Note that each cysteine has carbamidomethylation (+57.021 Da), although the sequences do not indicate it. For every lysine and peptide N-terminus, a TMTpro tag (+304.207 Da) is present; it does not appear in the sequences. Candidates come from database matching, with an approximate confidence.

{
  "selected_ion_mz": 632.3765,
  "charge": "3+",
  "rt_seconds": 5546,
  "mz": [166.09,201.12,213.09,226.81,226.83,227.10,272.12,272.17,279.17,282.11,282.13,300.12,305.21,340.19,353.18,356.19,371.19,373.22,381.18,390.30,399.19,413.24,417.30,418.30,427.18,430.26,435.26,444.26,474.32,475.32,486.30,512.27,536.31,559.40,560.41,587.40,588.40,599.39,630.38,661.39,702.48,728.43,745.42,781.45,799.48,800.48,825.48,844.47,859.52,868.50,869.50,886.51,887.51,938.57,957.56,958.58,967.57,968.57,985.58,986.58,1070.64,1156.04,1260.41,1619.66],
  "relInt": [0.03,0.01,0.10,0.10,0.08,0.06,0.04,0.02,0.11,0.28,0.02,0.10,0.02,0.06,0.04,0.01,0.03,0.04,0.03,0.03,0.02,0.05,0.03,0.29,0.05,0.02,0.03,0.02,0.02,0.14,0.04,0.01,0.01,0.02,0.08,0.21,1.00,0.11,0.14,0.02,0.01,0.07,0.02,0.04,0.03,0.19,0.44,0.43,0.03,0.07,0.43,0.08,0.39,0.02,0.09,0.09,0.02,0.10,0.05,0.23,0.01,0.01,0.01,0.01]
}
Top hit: LPDVDLLPELITPR
Estimated confidence: 0.99
PTMs: only the fixed ones
Chemical formula: C81[13C]7H148N18[15N]2O25
Calculated mass: 1894.1100 Da
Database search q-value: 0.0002
Measured neutral mass: 1894.108 Da
Order not shown by the fragments: P2-D3, V4-D5, P13-R14
Annotated peaks:
272.17 y2
305.21 whole tag
340.19 int LPE
356.19 y3-NH3
373.22 y3
390.30 a1
413.24 y7 2+
418.30 b1
427.18 int PDVD
486.30 y4
599.39 y5
630.38 b3
728.43 y6
825.48 y7
844.47 b5
938.57 y8
957.56 b6
1070.64 b7

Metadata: For digestion, trypsin was used. Note that the instrument was Orbitrap Fusion Lumos.